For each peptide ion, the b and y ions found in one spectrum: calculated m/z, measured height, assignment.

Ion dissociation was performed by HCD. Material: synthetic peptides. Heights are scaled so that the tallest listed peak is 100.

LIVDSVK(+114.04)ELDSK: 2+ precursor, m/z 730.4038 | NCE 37
147.113|13.0 "y1"
227.175|100.0 "b2"
234.145|53.0 "y2"
326.244|5.0 "b3"
349.172|22.0 "y3"
441.271|2.0 "b4"
462.256|32.0 "y4"
466.756|3.0 "y7++"
528.303|3.0 "b5"
591.298|48.0 "y5"
833.436|65.0 "y6"
932.505|14.0 "y7"
1019.537|40.0 "y8"
1134.564|57.0 "y9"
1233.632|50.0 "y10"

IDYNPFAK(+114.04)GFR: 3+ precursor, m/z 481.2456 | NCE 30
175.119|9.0 "y1"
229.118|19.0 "b2"
311.177|4.0 "y4++"
322.187|4.0 "y2"
346.696|5.0 "y5++"
379.209|36.0 "y3"
392.182|4.0 "b3"
420.230|5.0 "y6++"
468.756|100.0 "y7++"
506.225|15.0 "b4"
525.778|14.0 "y8++"
607.309|2.0 "y9++"
621.347|27.0 "y4"
664.823|4.0 "y10++"
692.384|55.0 "y5"
839.452|15.0 "y6"
936.505|57.0 "y7"
1050.548|6.0 "y8"

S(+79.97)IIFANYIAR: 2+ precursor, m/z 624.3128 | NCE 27
175.119|3.0 "y1"
246.156|5.0 "y2"
281.090|14.0 "b2"
359.240|5.0 "y3"
394.174|15.0 "b3"
427.730|3.0 "y7++"
484.272|9.0 "y8++"
522.303|5.0 "y4"
636.346|18.0 "y5"
707.383|44.0 "y6"
854.452|100.0 "y7"
967.536|27.0 "y8"

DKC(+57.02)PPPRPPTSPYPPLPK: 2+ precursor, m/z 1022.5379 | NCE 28
244.166|55.6 "y2"
404.160|33.3 "b3"
551.355|77.8 "y5"
795.890|11.1 "b14++"
820.962|100.0 "y15++"
851.419|11.1 "b7"
900.977|100.0 "y16++"
965.024|44.4 "y17++"

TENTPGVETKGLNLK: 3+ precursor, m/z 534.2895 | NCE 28
147.113|2.0 "y1"
231.098|31.0 "b2"
345.140|4.0 "b3"
387.248|3.0 "y7++"
446.188|3.0 "b4"
451.769|1.0 "y8++"
501.303|1.0 "y9++"
529.814|4.0 "y10++"
544.345|4.0 "y5"
578.340|100.0 "y11++"
628.864|19.0 "y12++"
672.440|1.0 "y6"
685.886|47.0 "y13++"
750.407|6.0 "y14++"
773.488|3.0 "y7"
902.531|4.0 "y8"
1058.620|2.0 "y10"
1155.673|9.0 "y11"

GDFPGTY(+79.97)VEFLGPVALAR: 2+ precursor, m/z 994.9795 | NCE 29
175.119|5.0 "y1"
246.156|6.0 "y2"
320.124|4.0 "b3"
359.240|7.0 "y3"
417.177|2.0 "b4"
430.277|8.0 "y4"
575.246|2.0 "b6"
626.398|15.0 "y6"
683.420|51.0 "y7"
796.504|19.0 "y8"
818.276|3.0 "b7"
835.421|100.0 "y15++"
908.955|13.0 "y16++"
917.344|2.0 "b8"
943.572|20.0 "y9"
1046.387|2.0 "b9"
1072.615|22.0 "y10"
1171.683|18.0 "y11"
1193.455|2.0 "b10"
1306.539|2.0 "b11"
1414.713|9.0 "y12"
1515.761|3.0 "y13"
1572.782|7.0 "y14"
1669.835|3.0 "y15"

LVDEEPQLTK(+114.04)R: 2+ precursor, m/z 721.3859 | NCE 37
175.119|12.0 "y1"
213.160|13.0 "b2"
328.187|10.0 "b3"
417.257|4.0 "y2"
428.754|11.0 "y6++"
518.305|11.0 "y3"
631.389|10.0 "y4"
759.447|6.0 "y5"
856.500|100.0 "y6"
985.543|15.0 "y7"
1114.585|12.0 "y8"
1229.612|24.0 "y9"

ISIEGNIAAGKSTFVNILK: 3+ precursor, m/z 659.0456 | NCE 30
147.113|9.0 "y1"
201.123|34.0 "b2"
260.197|10.0 "y2"
314.207|1.0 "b3"
373.281|3.0 "y3"
443.250|2.0 "b4"
487.324|6.0 "y4"
553.832|2.0 "y10++"
586.392|2.0 "y5"
589.351|5.0 "y11++"
614.314|4.0 "b6"
624.869|10.0 "y12++"
681.411|7.0 "y13++"
733.461|2.0 "y6"
738.433|6.0 "y14++"
766.943|59.0 "y15++"
801.928|3.0 "b16++"
831.465|88.0 "y16++"
834.508|3.0 "y7"
858.470|2.0 "b17++"
888.007|68.0 "y17++"
921.540|14.0 "y8"
931.523|100.0 "y18++"
1049.635|3.0 "y9"
1106.657|12.0 "y10"
1177.694|12.0 "y11"
1248.731|14.0 "y12"
1532.880|1.0 "y15"

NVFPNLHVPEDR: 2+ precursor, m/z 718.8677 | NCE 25
175.119|8.0 "y1"
214.119|42.0 "b2"
290.146|13.0 "y2"
361.187|25.0 "b3"
433.230|1.0 "y7++"
490.251|2.0 "y8++"
516.241|49.0 "y4"
538.778|96.0 "y9++"
612.312|100.0 "y10++"
615.310|14.0 "y5"
661.846|6.0 "y11++"
685.367|5.0 "b6"
752.369|21.0 "y6"
822.426|9.0 "b7"
865.453|5.0 "y7"
921.494|28.0 "b8"
979.496|6.0 "y8"
1076.548|94.0 "y9"
1147.589|5.0 "b10"
1223.617|21.0 "y10"
1262.616|4.0 "b11"

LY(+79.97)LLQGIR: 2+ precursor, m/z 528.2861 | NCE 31
175.119|13.0 "y1"
288.203|3.0 "y2"
345.224|38.0 "y3"
357.121|93.0 "b2"
470.205|49.0 "b3"
473.283|47.0 "y4"
583.289|9.0 "b4"
586.367|52.0 "y5"
699.451|100.0 "y6"
711.348|1.0 "b5"
768.369|2.0 "b6"
942.481|48.0 "y7"

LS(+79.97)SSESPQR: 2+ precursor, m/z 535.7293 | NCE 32
175.119|11.0 "y1"
281.090|14.0 "b2"
303.178|3.0 "y2"
352.172|3.0 "y6++"
400.230|49.0 "y3"
487.262|100.0 "y4"
616.305|30.0 "y5"
703.337|44.0 "y6"
790.369|45.0 "y7"
957.367|14.0 "y8"

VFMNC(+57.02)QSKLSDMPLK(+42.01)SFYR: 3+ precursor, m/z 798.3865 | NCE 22
175.119|4.0 "y1"
247.144|30.0 "b2"
378.185|4.0 "b3"
476.766|90.0 "y7++"
485.251|4.0 "y3"
492.228|3.0 "b4"
542.286|12.0 "y8++"
554.768|4.0 "b9++"
572.283|26.0 "y4"
598.284|4.0 "b10++"
655.797|60.0 "b11++"
721.317|19.0 "b12++"
742.388|21.0 "y5"
769.844|3.0 "b13++"
807.421|6.0 "y13++"
855.472|10.0 "y6"
871.451|8.0 "y14++"
911.438|5.0 "b15++"
951.466|15.0 "y15++"
952.525|100.0 "y7"
1008.487|29.0 "y16++"
1074.008|56.0 "y17++"
1083.566|12.0 "y8"
1147.542|8.0 "y18++"
1198.593|11.0 "y9"
1285.625|9.0 "y10"
1310.587|15.0 "b11"
1441.627|16.0 "b12"